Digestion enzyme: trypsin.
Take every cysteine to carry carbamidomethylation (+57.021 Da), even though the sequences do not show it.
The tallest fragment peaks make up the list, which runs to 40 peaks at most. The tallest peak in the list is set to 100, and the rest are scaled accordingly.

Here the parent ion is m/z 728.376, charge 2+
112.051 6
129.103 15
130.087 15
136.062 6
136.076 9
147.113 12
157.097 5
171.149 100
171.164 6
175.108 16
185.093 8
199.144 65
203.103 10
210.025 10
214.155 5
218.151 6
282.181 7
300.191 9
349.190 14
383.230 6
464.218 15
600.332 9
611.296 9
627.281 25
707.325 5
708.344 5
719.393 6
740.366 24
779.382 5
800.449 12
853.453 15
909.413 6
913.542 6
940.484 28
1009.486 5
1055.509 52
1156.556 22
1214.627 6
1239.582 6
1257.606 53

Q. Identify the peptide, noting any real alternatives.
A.
1. VVTTN(+0.98)SILYDMAK, probability 0.99

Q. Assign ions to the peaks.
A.
- 147.113: y1 +K
- 218.151: y2 +A
- 349.190: y3 +M
- 464.218: y4 +D
- 627.281: y5 +Y
- 740.366: y6 +L
- 853.453: y7 +I
- 940.484: y8 +S
- 1055.509: y9 +N(+0.98)
- 1156.556: y10 +T
- 1257.606: y11 +T
- 199.144: b2 +VV
- 300.191: b3 +T
- 129.103: y1-H2O
- 130.087: y1-NH3
- 282.181: b3-H2O
- 383.230: b4-H2O
- 171.149: a2
- 175.108: internal-TT-CO
- 185.093: internal-TT-H2O
- 203.103: internal-TT
- 136.076: Y immonium

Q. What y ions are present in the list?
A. y1, y2, y3, y4, y5, y6, y7, y8, y9, y10 and y11.

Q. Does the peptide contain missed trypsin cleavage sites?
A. None present.

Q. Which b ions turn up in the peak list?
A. b2 and b3.